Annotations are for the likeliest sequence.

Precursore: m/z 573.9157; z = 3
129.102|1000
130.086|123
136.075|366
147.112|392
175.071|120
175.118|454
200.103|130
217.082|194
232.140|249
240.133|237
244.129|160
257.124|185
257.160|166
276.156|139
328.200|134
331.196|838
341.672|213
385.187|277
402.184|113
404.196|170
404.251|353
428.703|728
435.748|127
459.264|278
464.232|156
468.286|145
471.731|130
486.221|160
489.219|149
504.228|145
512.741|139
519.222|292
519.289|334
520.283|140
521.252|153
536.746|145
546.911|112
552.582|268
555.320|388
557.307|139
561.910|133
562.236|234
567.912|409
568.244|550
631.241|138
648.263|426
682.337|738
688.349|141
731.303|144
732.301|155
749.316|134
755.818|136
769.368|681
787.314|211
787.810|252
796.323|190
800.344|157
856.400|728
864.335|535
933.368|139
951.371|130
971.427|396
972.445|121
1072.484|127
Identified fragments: 147.112 = y1 +K, 276.156 = y2 +E, 404.251 = y3 +K, 682.337 = y5 +YD, 341.672 = y5++, 769.368 = y6 +S, 385.187 = y6++, 856.400 = y7 +S, 428.703 = y7++, 971.427 = y8 +D, 486.221 = y8++, 1072.484 = y9 +T, 536.746 = y9++, 732.301 = y12++ +M(ox)DE, 796.323 = y13++ +Q, 257.160 = b2 +KQ, 404.196 = b3 +M(ox), 519.222 = b4 +D, 648.263 = b5 +E, 749.316 = b6 +T, 864.335 = b7 +D, 951.371 = b8 +S, 787.314 = b13++, 129.102 = y1-H2O, 130.086 = y1-NH3, 787.810 = y13-NH3++, 240.133 = b2-NH3, 631.241 = b5-NH3, 731.303 = b6-H2O, 800.344 = b7-CH4SO, 933.368 = b8-H2O, 552.582 = p-CH4SO+++, 567.912 = p-H2O+++, 568.244 = p-NH3+++, 175.071 = internal SS, 217.082 = internal TD, 244.129 = internal DK, 136.075 = immonium Y
Ranked matches:
* KQM(ox)DETDSSYDKEK, probability 0.99
Elemental formula: C69H110N18O31S
Theoretical neutral mass: 1718.7305 Da
Intensity explained: 68%
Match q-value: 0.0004

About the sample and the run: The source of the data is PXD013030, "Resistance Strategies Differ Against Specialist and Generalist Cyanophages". The sample: organism: Synechococcus; treatment: cyanophage infection. The proteins had been digested by trypsin. The measurements used Q Exactive as the mass spectrometer and HCD for fragmentation.